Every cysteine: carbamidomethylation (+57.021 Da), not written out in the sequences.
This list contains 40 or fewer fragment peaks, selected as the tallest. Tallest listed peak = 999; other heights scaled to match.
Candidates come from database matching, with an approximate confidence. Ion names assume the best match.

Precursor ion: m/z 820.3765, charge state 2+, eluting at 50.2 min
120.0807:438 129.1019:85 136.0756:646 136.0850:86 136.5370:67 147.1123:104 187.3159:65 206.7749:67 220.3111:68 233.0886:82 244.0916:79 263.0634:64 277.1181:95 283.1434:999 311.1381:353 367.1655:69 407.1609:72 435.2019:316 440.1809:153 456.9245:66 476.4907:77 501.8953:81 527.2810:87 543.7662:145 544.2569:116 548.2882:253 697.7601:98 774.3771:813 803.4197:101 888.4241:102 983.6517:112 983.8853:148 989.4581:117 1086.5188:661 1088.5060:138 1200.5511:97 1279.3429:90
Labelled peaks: 120.08 [F immonium], 129.10 [y1-H2O], 136.08 [Y immonium], 147.11 [y1], 244.09 [internal-EN], 277.12 [internal-FE], 283.14 [a2], 311.14 [b2], 435.20 [y3], 440.18 [b3], 543.77 [y9²⁺], 548.29 [y4], 774.38 [y6], 888.42 [y7], 989.46 [y8], 1086.52 [y9], 1200.55 [y10]
Candidate sequences:
  YFENPTNPELCQK (confidence 99%)
Modifications: only the fixed ones
Mass error: +2.2 ppm
Matched intensity: 76%
Backbone bonds with an ion: 9 of 12
Protein: Pantothenate kinase 1 (PANK1, Q8TE04)
Residues: 387-399
Order taken from the database: Y1-F2, P8-E9, C11-Q12

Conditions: The material is from Homo sapiens. Experimental condition: method: Q Exactive, LC-MS/MS. Ion dissociation was performed by HCD.